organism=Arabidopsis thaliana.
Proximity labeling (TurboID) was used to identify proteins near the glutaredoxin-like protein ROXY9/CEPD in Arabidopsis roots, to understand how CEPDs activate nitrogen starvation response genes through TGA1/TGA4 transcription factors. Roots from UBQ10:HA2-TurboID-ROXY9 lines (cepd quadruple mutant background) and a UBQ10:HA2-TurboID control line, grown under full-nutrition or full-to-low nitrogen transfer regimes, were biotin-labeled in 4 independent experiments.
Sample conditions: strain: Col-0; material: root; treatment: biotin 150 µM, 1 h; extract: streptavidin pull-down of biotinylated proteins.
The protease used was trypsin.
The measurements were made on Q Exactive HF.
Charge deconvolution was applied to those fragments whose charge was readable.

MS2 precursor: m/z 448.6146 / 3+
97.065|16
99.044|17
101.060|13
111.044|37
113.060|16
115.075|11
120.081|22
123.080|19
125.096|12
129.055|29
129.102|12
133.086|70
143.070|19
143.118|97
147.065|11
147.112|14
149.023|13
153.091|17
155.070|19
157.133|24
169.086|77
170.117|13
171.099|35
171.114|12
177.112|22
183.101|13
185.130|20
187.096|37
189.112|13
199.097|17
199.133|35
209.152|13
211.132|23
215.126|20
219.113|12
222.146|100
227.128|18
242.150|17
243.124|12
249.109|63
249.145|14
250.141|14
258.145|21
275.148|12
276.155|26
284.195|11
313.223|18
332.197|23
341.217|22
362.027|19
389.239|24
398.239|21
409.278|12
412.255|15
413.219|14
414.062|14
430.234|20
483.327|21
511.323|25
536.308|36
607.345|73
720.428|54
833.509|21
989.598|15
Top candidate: GIIAGVILAFLEK 0.99
PTMs: none; Bonds covered: 11 of 12; Neutral mass: 1342.822 Da; Residues the ladder does not order: G1-I2
Matched peaks:
imm. F	120.081
y1-H2O	129.102
a2	143.118
y1	147.112
b2	171.114
internal IAG	242.150
y2-H2O	258.145
y2	276.155
b3	284.195
internal LAF	332.197
internal IAGV	341.217
y3	389.239
b5	412.255
a6	483.327
b6	511.323
y4	536.308
y5	607.345
y6	720.428
y7	833.509
y9	989.598